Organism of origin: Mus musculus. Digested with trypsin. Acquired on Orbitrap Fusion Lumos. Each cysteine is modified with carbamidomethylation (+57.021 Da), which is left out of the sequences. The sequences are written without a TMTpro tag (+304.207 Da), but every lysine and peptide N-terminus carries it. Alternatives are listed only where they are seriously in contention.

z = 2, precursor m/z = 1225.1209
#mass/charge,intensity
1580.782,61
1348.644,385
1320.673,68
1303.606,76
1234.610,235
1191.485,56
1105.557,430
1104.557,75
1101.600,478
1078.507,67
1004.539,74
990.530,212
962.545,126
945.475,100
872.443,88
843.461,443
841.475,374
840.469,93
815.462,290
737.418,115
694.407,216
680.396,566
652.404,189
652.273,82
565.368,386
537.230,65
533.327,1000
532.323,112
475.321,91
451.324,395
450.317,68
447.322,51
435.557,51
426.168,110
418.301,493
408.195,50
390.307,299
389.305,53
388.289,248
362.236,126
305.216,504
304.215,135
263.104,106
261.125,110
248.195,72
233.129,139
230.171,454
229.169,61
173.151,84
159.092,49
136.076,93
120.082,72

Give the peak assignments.
* 451.32 = y1+ +K
* 565.37 = y2+ +N
* 694.41 = y3+ +E
* 841.48 = y4+ +F
* 1004.54 = y5+ +Y
* 1101.60 = y6+ +P
* 418.30 = b1+ +I
* 533.33 = b2+ +D
* 680.40 = b3+ +F
* 843.46 = b4+ +Y
* 990.53 = b5+ +F
* 1105.56 = b6+ +D
* 1234.61 = b7+ +E
* 1348.64 = b8+ +N
* 390.31 = a1+
* 652.40 = a3+
* 815.46 = a4+
* 233.13 = internal PY-CO
* 261.13 = internal PY
* 263.10 = internal DF
* 408.20 = internal PYF
* 426.17 = internal DFY
* 120.08 = F immonium
* 136.08 = Y immonium
* 305.22 = whole tag

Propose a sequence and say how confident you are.
IDFYFDENPYFENK
Probability correct: 0.99